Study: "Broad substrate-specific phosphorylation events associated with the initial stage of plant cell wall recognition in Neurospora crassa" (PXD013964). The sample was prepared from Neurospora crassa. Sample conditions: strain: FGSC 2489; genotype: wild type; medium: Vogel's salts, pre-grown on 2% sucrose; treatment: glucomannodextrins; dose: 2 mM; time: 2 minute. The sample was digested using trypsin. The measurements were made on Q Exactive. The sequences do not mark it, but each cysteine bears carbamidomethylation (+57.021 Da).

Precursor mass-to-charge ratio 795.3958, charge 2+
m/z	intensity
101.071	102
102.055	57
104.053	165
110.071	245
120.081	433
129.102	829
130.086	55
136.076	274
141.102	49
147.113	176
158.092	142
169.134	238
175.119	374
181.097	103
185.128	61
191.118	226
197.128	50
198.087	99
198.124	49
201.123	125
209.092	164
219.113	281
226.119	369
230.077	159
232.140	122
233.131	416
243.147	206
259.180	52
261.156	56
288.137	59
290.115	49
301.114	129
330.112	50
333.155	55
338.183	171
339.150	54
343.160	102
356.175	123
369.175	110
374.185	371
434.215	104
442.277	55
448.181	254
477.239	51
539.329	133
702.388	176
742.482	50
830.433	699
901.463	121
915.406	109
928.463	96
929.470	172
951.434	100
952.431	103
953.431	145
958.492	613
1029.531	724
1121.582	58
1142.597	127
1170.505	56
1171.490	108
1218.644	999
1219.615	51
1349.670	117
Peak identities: y1 +R at 175.12; y2 +G at 232.14; y5 +GST at 477.24; y8 +PE(+14.02)L at 830.43; y9 +A at 901.46; y10 +G at 958.49; y11 +A at 1029.53; b2 +FA at 219.11; b3 +N at 333.16; b4 +D at 448.18; y1-NH3 at 158.09; a2 at 191.12; GAP internal at 226.12; AND internal at 301.11; NDI internal at 343.16; GAPE(+14.02) internal at 369.18; immonium F at 120.08
Top hit: FANDIAGAPE(+14.02)LGSTGR [fairly confident, 85%]
Elemental formula: C68H108N20O24
Calculated mass: 1588.7845 Da
Error: -4.7 ppm
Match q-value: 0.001
From protein: NADH-ubiquinone oxidoreductase 78 kDa subunit, mitochondrial (nuo78, P24918)
Protein's organism: Neurospora crassa
Observed mass: 1588.777 Da
Residues the ladder does not order: F1-A2, P9-L11, G12-T14